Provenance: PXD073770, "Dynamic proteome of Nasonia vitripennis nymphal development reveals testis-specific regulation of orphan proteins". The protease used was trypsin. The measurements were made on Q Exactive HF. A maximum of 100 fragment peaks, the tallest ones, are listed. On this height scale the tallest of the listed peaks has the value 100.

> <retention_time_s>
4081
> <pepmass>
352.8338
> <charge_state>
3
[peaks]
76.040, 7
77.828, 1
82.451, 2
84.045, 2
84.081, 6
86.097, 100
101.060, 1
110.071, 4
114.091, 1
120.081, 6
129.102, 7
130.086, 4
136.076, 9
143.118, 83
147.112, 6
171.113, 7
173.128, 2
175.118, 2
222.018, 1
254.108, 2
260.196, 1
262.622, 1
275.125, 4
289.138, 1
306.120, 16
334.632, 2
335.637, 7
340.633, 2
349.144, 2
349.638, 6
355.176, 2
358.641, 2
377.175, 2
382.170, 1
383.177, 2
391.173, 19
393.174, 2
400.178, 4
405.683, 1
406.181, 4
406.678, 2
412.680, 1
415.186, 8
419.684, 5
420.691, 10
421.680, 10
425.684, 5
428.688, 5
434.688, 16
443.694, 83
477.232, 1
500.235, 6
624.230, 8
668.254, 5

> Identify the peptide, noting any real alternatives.
1. GIIGDHC[Carbamidomethyl]ER, 85%

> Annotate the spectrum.
imm. E-H2O 84.045; imm. L/I 86.097; imm. H 110.071; a2 143.118; b2 171.113; y1 175.118; y5-H2O++ 349.638; y5++ 358.641; y7-H2O++ 434.688; y7++ 443.694; y8++ 500.235

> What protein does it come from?
Attractin-like protein 1 (A0A7M7IXM1), residues 1004 to 1012; it is shared, with other genes numbering 2.

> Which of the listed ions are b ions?
b2.

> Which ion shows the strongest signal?
Assignment for m/z 86.097: imm. L/I, i.e. the immonium ion of leucine or isoleucine.